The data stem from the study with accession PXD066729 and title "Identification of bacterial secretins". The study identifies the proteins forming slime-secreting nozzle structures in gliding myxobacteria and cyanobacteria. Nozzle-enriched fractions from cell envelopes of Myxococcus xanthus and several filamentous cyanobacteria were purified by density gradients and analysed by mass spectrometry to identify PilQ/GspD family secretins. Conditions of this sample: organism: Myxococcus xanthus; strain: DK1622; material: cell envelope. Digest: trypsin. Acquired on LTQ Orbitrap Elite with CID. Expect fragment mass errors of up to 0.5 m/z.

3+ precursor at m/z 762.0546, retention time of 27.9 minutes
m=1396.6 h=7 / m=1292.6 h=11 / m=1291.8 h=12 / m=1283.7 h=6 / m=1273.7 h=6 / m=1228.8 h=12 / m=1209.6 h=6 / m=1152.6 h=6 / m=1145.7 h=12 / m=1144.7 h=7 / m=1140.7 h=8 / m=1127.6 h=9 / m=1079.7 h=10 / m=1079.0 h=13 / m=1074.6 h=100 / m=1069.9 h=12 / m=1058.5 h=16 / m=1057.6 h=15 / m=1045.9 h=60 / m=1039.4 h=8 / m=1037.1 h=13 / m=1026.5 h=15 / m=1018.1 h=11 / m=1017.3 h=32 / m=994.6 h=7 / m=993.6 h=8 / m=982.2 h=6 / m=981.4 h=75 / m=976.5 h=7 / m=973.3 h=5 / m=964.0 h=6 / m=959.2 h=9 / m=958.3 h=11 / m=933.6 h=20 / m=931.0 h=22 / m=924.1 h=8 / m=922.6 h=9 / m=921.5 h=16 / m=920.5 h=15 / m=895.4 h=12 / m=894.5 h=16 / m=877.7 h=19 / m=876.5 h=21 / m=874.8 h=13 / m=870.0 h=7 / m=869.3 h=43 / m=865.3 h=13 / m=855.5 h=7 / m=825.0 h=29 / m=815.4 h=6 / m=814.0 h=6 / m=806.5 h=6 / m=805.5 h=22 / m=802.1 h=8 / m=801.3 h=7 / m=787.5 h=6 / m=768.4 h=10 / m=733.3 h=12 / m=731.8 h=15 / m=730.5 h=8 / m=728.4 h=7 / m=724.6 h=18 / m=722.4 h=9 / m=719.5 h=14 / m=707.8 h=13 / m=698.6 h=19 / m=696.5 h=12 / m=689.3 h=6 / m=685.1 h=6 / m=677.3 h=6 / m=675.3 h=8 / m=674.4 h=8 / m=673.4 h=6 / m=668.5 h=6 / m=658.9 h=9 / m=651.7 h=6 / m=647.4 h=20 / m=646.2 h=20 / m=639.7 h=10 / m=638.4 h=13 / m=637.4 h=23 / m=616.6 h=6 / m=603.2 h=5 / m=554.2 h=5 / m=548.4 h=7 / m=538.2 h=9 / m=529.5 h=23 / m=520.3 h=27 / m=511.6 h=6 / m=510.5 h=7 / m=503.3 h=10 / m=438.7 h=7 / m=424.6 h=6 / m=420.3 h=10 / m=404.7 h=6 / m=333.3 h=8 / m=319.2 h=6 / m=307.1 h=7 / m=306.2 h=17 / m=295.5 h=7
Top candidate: HGETIVLSGVFSHDEQKSVSK
Confidence in the match: confident, 99%
Matched intensity: 46%
Backbone bonds with an ion: 18 of 20
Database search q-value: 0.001
Protein match: Protein transporter, outer bacterial membrane secretin (Secretin) family (MXAN_3106, Q1D7R4)
Protein positions: 396-416
Neutral mass: 2283.142 Da
Order taken from the database: H1-G2, E15-Q16
Identified fragments:
- 306.2: b(3)-18
- 319.2: b(6)(2+)
- 333.3: y(3)
- 420.3: y(4)
- 520.3: b(5)-18
- 529.5: y(9)(2+)
- 538.2: b(5)
- 548.4: y(5)
- 637.4: b(6)
- 646.2: y(11)(2+)
- 722.4: a(7)
- 724.6: y(13)(2+)
- 768.4: y(14)(2+)
- 787.5: y(7)-18
- 805.5: y(7)
- 806.5: y(7) isotope
- 869.3: b(16)(2+)
- 876.5: b(9)-18
- 894.5: b(9)
- 920.5: y(8)
- 924.1: b(17)-18(2+)
- 931.0: y(17)(2+)
- 976.5: b(18)(2+)
- 981.4: y(18)(2+)
- 993.6: b(10)
- 1017.3: b(19)-18(2+)
- 1026.5: b(19)(2+)
- 1045.9: y(19)(2+)
- 1057.6: y(9)
- 1069.9: b(20)(2+)
- 1140.7: b(11)
- 1144.7: y(10)
- 1273.7: y(11)-18
- 1291.8: y(11)
- 1292.6: y(11) isotope